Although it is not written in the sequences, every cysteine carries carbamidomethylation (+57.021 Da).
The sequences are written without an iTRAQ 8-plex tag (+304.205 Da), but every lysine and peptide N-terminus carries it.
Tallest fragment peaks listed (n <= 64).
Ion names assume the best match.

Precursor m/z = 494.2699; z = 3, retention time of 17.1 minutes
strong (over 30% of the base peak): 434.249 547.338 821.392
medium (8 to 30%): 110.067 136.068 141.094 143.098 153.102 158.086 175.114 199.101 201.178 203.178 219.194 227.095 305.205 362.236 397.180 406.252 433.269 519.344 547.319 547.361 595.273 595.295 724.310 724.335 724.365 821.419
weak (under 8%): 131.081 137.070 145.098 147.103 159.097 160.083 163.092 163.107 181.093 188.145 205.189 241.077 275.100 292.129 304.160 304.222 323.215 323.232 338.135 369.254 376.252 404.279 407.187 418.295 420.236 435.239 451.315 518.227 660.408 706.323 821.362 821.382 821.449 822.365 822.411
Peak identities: 434.249 b1+; 547.338 b2+; 724.335 y5+; 519.344 a2+; 595.273 y4+; 821.382 y6+; 706.323 y5-H2O+; 304.160 y2+; 518.227 internal PEYQ
Proposed sequence: ELIPEYQER (0.99)
Modified residues: only the fixed ones
Formula: C59[13C]7H105N16[15N]O21
Calculated monoisotopic mass: 1479.7876 Da
Error: +0.2 ppm
Intensity explained: 28%
Cleavages seen: 6 of 8
Precursor neutral mass: 1479.788 Da
Residues whose order the peaks leave open: Y6-Q7, E8-R9

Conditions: The sample was prepared from Arachis hypogaea. Recorded for this sample: run type: fraction series; material: shell; extract: high-pH reversed-phase peptide fraction; itraq channels: mixed treatment conditions. Digestion: trypsin. Analysis was carried out on TripleTOF 5600.